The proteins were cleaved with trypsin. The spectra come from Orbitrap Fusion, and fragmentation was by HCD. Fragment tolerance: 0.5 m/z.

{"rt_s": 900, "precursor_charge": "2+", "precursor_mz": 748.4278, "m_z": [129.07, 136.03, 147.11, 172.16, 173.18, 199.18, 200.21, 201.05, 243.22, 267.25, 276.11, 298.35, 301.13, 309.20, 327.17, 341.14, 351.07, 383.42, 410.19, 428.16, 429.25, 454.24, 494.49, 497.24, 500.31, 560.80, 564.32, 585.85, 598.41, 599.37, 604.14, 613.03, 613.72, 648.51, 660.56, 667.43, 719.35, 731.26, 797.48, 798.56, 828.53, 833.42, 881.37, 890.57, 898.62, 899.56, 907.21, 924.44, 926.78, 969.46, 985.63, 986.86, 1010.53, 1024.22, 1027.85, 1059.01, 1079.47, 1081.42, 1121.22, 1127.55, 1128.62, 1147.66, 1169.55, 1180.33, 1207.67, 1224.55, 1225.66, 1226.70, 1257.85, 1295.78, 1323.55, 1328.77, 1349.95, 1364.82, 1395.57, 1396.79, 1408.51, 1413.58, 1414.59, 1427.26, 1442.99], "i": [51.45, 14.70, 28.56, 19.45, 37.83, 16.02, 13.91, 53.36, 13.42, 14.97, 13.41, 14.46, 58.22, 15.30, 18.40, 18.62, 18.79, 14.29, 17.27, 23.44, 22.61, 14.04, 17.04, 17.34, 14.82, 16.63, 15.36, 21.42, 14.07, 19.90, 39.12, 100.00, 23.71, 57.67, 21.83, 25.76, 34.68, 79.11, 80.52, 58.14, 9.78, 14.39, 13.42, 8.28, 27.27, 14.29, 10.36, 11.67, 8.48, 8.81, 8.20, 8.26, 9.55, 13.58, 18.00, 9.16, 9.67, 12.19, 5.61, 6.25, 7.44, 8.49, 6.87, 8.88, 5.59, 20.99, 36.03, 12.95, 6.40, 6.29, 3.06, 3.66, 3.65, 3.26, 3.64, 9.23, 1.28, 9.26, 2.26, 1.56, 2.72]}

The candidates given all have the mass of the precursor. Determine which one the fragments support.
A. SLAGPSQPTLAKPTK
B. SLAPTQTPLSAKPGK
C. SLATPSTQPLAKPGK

SLAPTQTPLSAKPGK, option B.

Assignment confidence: 99%
Peak identities: 613.03 is y12^2, 797.48 is y8, 301.13 is y3, 648.51 is y13^2, 201.05 is b2, 129.07 is y1-H2O, 173.18 is a2, 147.11 is y1, 898.62 is y9, 429.25 is y4, 1224.55 is y12, 351.07 is b4-H2O, 341.14 is a4, 564.32 is y11^2, 500.31 is y5, 899.56 is y9 isotope, 598.41 is b6 or b12^2, 1295.78 is y13, 1127.55 is y11, 1207.67 is y12-NH3